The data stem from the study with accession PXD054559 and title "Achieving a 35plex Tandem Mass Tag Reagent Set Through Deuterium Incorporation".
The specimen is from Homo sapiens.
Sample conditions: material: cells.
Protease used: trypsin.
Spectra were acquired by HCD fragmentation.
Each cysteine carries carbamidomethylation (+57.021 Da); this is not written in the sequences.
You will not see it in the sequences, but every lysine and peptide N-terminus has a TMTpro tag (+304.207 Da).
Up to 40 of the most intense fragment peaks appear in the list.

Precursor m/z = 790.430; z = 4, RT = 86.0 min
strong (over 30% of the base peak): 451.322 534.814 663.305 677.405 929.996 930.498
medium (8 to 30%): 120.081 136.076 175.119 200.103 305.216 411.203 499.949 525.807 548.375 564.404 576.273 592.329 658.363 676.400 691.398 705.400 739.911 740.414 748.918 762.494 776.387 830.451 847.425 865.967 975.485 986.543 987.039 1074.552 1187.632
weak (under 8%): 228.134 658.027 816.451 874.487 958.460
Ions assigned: [(120.08, "F immonium"), (136.08, "Y immonium"), (175.12, "y1+"), (200.10, "int(AQ)"), (228.13, "int(VQ)"), (305.22, "whole tag"), (525.81, "b4-H2O++"), (534.81, "b4++"), (576.27, "y5+"), (663.31, "y6+"), (705.40, "b7++"), (739.91, "b8-H2O++"), (740.41, "b8-H2O++ isotope"), (748.92, "b8++"), (776.39, "y7+"), (830.45, "b9++"), (847.43, "y8+"), (865.97, "b10++"), (930.00, "b11++"), (930.50, "b11++ isotope"), (958.46, "y9-NH3+"), (975.49, "y9+"), (986.54, "b12++"), (987.04, "b12++ isotope"), (1074.55, "y10+"), (1187.63, "y11+")]
Match: DESKPPFSYAQLIVQAISSAQDR (0.99)
PTMs: only the fixed ones | Chemical formula: C128[13C]14H226N32[15N]4O44 | Matched intensity: 77% | Source protein: Forkhead box protein K1 (FOXK1, P85037) | Protein's organism: Homo sapiens